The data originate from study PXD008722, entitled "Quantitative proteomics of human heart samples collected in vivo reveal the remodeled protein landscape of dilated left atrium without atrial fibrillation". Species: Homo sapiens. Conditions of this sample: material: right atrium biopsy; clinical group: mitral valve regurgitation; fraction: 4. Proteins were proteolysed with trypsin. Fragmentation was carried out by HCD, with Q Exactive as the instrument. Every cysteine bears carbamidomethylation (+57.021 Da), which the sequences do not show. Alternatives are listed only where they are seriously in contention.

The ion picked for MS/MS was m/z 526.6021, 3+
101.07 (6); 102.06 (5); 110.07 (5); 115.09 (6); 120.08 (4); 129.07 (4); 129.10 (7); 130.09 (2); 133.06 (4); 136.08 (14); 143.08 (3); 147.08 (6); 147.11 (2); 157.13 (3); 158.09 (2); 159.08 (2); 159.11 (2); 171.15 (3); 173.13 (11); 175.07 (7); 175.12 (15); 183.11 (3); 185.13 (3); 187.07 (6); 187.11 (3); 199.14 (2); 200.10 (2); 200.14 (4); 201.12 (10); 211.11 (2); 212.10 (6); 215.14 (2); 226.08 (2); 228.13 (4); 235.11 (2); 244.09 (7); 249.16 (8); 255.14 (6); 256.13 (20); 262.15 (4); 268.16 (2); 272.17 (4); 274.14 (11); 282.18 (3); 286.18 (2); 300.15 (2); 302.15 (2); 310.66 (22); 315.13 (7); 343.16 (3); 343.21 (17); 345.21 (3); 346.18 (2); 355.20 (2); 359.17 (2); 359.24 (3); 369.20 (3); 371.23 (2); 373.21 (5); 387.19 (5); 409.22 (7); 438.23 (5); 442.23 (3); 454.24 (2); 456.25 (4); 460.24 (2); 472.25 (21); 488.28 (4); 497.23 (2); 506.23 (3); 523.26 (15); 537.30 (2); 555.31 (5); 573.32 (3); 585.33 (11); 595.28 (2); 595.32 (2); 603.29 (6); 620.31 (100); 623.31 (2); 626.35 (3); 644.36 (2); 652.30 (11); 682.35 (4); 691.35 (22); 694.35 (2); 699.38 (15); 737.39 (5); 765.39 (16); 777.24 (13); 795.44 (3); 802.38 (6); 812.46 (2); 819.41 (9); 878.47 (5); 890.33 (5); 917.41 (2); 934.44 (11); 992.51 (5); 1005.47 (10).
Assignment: SSVVSLADQAPNFSR [99%]
Mods: none
Error: -0.0 ppm
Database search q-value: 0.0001
Protein: Coiled-coil domain-containing protein 141 (CCDC141, Q6ZP82)
Residues: 1399-1413
Species: Homo sapiens
Residues whose order the peaks leave open: none
Interpreted peaks: 175.12 = y1+, 262.15 = y2+, 409.22 = y3+, 523.26 = y4+, 620.31 = y5+, 310.66 = y5++, 691.35 = y6+, 346.18 = y6++, 819.41 = y7+, 934.44 = y8+, 1005.47 = y9+, 175.07 = b2+, 274.14 = b3+, 373.21 = b4+, 460.24 = b5+, 573.32 = b6+, 644.36 = b7+, 158.09 = y1-NH3+, 506.23 = y4-NH3+, 302.15 = y5-NH3++, 802.38 = y7-NH3+, 917.41 = y8-NH3+, 256.13 = b3-H2O+, 355.20 = b4-H2O+, 442.23 = b5-H2O+, 555.31 = b6-H2O+, 626.35 = b7-H2O+, 147.08 = a2+, 345.21 = a4+, 157.13 = internal LA-CO, 159.08 = internal AD-CO, 159.11 = internal SV-CO, 171.15 = internal VV-CO, 173.13 = internal SL-CO, 183.11 = internal SL-H2O, 185.13 = internal LA, 187.07 = internal AD, 187.11 = internal SV, 199.14 = internal VV, 200.10 = internal QA, 201.12 = internal SL, 212.10 = internal PN, 235.11 = internal FS, 244.09 = internal DQ, 268.16 = internal SVV-H2O, 286.18 = internal SVV, 300.15 = internal LAD, 315.13 = internal ADQ, 359.17 = internal PNF, 371.23 = internal VSLA, 387.19 = internal SLAD, 101.07 = Imm-Q, 120.08 = Imm-F
Further peaks fit a co-eluting peptide: AALSHDGILNLEAPR (3+), giving 143.08 = b2+, 272.17 = y2+, 343.21 = y3+, 472.25 = y4+, 585.33 = y5+, 595.28 = b6+, 652.30 = b7+, 699.38 = y6+, 765.39 = b8+, 812.46 = y7+, 878.47 = b9+, 992.51 = b10+